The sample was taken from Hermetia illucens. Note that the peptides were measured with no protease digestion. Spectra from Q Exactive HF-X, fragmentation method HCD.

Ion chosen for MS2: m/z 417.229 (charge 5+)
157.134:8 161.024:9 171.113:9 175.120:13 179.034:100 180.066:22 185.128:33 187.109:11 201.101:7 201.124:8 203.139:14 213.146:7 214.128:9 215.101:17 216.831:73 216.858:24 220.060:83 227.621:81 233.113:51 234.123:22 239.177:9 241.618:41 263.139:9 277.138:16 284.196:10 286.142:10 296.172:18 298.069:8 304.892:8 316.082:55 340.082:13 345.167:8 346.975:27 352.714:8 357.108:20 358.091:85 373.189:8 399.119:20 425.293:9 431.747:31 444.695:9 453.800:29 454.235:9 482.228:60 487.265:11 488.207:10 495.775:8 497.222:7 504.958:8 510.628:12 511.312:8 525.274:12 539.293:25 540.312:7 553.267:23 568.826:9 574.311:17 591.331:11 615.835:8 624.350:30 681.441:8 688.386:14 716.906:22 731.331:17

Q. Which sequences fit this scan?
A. GRMHAPGKGISQSALPYRR, 99%

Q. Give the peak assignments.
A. 175.120 y1, 214.128 b2, 241.618 b4++, 277.138 b5++, 296.172 y4++, 345.167 b3, 352.714 y5++, 431.747 y7++, 454.235 a4, 482.228 b4, 487.265 y8-NH3++, 495.775 y8++, 510.628 y14+++, 525.274 a5, 539.293 y9++, 540.312 internal PGKGIS, 553.267 b5, 574.311 y4-NH3, 591.331 y4, 615.835 y11-NH3++, 624.350 y11++, 688.386 y12++, 716.906 y13++

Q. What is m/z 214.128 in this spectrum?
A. m/z 214.128: b2, the first 2 residues (GR), charge 1+.

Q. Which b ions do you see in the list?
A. b2, b3, b4 and b5.